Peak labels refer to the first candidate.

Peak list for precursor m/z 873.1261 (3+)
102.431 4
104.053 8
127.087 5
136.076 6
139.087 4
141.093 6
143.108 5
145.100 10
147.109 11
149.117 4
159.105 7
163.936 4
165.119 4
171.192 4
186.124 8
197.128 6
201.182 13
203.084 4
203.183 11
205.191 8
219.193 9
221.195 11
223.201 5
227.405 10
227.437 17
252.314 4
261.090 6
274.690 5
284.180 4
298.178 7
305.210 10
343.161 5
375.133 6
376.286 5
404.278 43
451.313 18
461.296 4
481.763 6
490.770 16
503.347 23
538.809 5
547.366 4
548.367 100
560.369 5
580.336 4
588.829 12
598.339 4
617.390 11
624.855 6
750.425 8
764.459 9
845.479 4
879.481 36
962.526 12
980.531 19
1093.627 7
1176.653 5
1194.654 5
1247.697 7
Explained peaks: 451.313 is y1 +K[iTRAQ8plex], 548.367 is y2 +P, 274.690 is y2++, 750.425 is y4 +SD, 404.278 is b1 +[iTRAQ8plex]-V, 503.347 is b2 +V, 560.369 is b3 +G, 617.390 is b4 +G, 764.459 is b5 +F, 879.481 is b6 +D, 980.531 is b7 +T, 1093.627 is b8 +L, 1194.654 is b9 +T, 962.526 is b7-H2O, 1176.653 is b9-H2O, 1247.697 is b10-H2O, 376.286 is a1, 203.084 is internal-AM, 261.090 is internal-ME, 343.161 is internal-ENV, 375.133 is internal-MEN, 104.053 is Imm-M, 305.210 is whole tag
Matches:
  [iTRAQ8plex]-VVGGFDTLTAMENVESDPK[iTRAQ8plex], 0.99
Mods: an iTRAQ 8-plex tag on the N-terminus and an iTRAQ 8-plex tag on K19; Formula: C100[13C]14H185N27[15N]2O38S; Mass error: -0.1 ppm; Bond coverage: 12 of 18; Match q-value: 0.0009; Order taken from the database: A10-E15, S16-D17

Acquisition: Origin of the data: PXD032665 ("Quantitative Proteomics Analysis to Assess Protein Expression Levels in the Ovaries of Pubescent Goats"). Origin (species): Capra hircus. Sample conditions: strain: Anhui white goat; material: ovary; itraq mix: prepubertal and pubertal ovaries. Protease for the digest: trypsin. Measured on Q Exactive HF.